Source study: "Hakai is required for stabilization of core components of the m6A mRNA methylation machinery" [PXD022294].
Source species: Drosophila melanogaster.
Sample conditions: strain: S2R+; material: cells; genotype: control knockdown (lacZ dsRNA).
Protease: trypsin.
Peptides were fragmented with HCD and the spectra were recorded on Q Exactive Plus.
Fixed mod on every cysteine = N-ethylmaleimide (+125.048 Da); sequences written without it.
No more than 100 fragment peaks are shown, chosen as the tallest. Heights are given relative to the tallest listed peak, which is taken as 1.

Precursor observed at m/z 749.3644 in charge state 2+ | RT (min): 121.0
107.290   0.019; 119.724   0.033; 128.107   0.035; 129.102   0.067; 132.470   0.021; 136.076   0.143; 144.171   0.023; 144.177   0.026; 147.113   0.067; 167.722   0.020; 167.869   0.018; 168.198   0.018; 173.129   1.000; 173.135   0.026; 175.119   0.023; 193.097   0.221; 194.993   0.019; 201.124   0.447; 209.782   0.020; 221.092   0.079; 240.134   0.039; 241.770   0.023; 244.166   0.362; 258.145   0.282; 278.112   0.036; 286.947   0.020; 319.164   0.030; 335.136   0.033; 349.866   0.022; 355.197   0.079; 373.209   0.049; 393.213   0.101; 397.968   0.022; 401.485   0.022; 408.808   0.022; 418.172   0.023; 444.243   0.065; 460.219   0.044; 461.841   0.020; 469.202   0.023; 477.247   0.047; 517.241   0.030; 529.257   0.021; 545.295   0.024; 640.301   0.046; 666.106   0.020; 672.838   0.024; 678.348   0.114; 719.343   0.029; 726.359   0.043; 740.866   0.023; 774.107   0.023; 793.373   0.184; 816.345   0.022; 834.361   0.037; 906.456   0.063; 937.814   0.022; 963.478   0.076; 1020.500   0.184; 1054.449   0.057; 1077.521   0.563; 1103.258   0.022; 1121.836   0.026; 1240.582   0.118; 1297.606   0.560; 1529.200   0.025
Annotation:
129.102,y1-H2O
136.076,Y immonium
147.113,y1
173.129,a2
193.097,int(GY-CO)
201.124,b2
221.092,int(GY)
240.134,b3-H2O
244.166,y2
258.145,b3
278.112,int(GYG)
335.136,int(GYGG)
355.197,y3-H2O
373.209,y3
444.243,y4
460.219,b5-H2O
517.241,b6-H2O
640.301,y13-H2O^2+
678.348,y6
793.373,y7
906.456,y8
963.478,y9
1020.500,y10
1077.521,y11
1240.582,y12
1297.606,y13
Sequences that fit:
1) TVGYGGGIDSFAEPK - very strong, 99%
Mods: none
Molecular formula: C67H100N16O23
Monoisotopic mass: 1496.7147 Da
Precursor error: -0.3 ppm
Bonds covered: 12 of 14
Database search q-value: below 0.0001
Source protein: Tubulin-specific chaperone D (Tbcd, Q9VQ78)
Position in protein: 825-839
Observed mass: 1496.714 Da
Order not shown by the fragments: T1-V2, S10-F11